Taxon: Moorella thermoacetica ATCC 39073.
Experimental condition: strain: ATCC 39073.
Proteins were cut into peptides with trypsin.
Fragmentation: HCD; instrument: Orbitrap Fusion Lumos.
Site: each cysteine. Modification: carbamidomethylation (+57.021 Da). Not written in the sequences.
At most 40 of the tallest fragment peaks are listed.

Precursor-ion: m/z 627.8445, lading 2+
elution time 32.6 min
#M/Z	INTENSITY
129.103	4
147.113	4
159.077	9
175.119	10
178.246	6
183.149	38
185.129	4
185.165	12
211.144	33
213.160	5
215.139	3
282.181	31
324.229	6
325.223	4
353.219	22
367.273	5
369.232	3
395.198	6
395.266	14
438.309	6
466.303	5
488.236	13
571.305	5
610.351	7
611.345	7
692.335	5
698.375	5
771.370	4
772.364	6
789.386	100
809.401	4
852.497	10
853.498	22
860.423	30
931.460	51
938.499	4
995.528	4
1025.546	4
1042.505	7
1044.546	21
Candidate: LPIAAPSANTSGR
Assignment confidence: confident, 99%
Modified residues: none; Theoretical neutral mass: 1253.6728 Da; Precursor error: +1.3 ppm; Share of listed intensity explained: 76%; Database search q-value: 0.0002; Residues whose order the peaks leave open: S7-G12
Assignments: {"int. SA": 159.077, "y1": 175.119, "a2": 183.149, "int. IA": 185.129, "b2": 211.144, "int. PIA": 282.181, "b3": 324.229, "int. PIAA": 353.219, "a4": 367.273, "y8++": 395.198, "b4": 395.266, "a5": 438.309, "b5": 466.303, "y12++": 571.305, "y7": 692.335, "y8-H2O": 771.370, "y8-NH3": 772.364, "y8": 789.386, "y9": 860.423, "y10": 931.460, "y11": 1044.546}